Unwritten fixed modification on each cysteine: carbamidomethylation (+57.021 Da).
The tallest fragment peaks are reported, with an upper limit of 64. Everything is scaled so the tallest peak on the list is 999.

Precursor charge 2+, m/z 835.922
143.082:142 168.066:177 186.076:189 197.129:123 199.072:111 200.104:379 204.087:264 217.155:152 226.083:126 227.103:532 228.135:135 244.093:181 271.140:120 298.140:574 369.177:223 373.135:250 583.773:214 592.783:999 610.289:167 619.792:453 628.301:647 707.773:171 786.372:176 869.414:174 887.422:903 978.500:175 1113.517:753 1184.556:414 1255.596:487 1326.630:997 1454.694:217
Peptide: NEELRGSTPEAAAQVV
Chance of being right: 99%
Lower-ranked matches: nothing close
Formula: C69H115N21O27; Monoisotopic mass: 1669.8271 Da; Share of listed intensity explained: 87%; Protein's organism: Mus musculus; Residues the ladder does not order: N1-E2, L4-S7, P9-E10
Interpreted peaks:
mz,ion
143.082,internal AA
200.104,internal AQ
217.155,y_2
226.083,b_2-H2O
227.103,internal PE
228.135,internal QV
244.093,b_2
271.140,internal AAQ
298.140,internal PEA
369.177,internal PEAA
373.135,b_3
583.773,b_11-H2O 2+
592.783,b_11 2+
619.792,b_12-NH3 2+
628.301,b_12 2+
786.372,b_7
869.414,b_8-H2O
887.422,b_8
1113.517,b_10
1184.556,b_11
1255.596,b_12
1326.630,b_13
1454.694,b_14

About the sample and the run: Enzyme: none (no digestion step). Mass spectrometer: Q Exactive.